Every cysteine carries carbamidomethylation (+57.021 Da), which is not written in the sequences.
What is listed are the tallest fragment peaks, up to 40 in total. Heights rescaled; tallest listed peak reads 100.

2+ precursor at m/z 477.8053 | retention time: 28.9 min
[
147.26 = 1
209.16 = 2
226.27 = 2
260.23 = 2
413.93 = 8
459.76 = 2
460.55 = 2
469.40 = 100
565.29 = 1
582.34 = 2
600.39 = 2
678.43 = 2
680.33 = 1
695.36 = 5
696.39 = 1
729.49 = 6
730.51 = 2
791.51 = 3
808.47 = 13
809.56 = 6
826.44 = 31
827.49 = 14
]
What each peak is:
209.16: b2-NH3
226.27: b2
260.23: y2
413.93: y7^2
600.39: y5
695.36: b6
696.39: b6+i
729.49: y6
730.51: y6+i
791.51: b7-NH3
808.47: b7
826.44: y7
827.49: y7+i
Ranking:
1) KPENILLK (0.90)
PTMs: none; Matched intensity: 44%; Bond coverage: 5 of 7; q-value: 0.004; Neutral mass: 953.596 Da

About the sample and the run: Sample origin: Arabidopsis thaliana. Experimental condition: material: recombinant phototropin2 protein. The proteins were cleaved with trypsin. Instrument: LTQ Orbitrap; fragmentation: CID. MS2 resolution: low (0.5 m/z tolerance).